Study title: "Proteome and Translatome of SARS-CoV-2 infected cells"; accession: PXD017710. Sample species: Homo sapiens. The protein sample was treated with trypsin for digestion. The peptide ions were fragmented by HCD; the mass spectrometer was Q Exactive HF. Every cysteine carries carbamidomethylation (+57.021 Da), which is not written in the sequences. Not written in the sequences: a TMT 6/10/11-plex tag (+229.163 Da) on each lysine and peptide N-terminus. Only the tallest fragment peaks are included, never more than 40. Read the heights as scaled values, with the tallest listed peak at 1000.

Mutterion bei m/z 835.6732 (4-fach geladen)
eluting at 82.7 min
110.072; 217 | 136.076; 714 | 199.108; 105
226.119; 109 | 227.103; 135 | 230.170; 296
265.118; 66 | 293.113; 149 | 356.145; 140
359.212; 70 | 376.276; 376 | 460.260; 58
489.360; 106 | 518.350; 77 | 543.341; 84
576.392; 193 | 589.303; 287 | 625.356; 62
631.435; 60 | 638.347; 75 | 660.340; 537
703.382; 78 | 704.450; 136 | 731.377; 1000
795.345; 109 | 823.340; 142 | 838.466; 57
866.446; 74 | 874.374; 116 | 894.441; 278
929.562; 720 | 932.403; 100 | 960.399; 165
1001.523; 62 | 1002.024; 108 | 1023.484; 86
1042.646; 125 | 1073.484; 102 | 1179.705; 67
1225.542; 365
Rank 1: ETEAAYESDIPEELCGHHLPQQSLK 99%
Molecular formula: C139[13C]8H229N35[15N]2O49S
Calculated mass: 3338.6495 Da
Explained intensity: 85%
Bond coverage: 16 of 24
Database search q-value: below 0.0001
Organism: Homo sapiens
Order taken from the database: S8-D9, P11-H17, P20-Q21
Assignments:
110.072; 217 = imm H | 136.076; 714 = imm Y | 199.108; 105 = int PE-CO
226.119; 109 = int PQ | 227.103; 135 = int PE | 230.170; 296 = tag ion
265.118; 66 = int YE-CO | 293.113; 149 = int YE | 356.145; 140 = int PEE
359.212; 70 = b1 | 376.276; 376 = y1 | 460.260; 58 = b2
489.360; 106 = y2 | 518.350; 77 = ? | 543.341; 84 = ?
576.392; 193 = y3 | 589.303; 287 = b3 | 625.356; 62 = ?
631.435; 60 = ? | 638.347; 75 = ? | 660.340; 537 = b4
703.382; 78 = a5 | 704.450; 136 = y4 | 731.377; 1000 = b5
795.345; 109 = ? | 823.340; 142 = ? | 838.466; 57 = ?
866.446; 74 = a6 | 874.374; 116 = ? | 894.441; 278 = b6
929.562; 720 = y6 | 932.403; 100 = ? | 960.399; 165 = ?
1001.523; 62 = y15 2+ | 1002.024; 108 = y15 2+ M+1 | 1023.484; 86 = b7
1042.646; 125 = y7 | 1073.484; 102 = ? | 1179.705; 67 = y8
1225.542; 365 = b9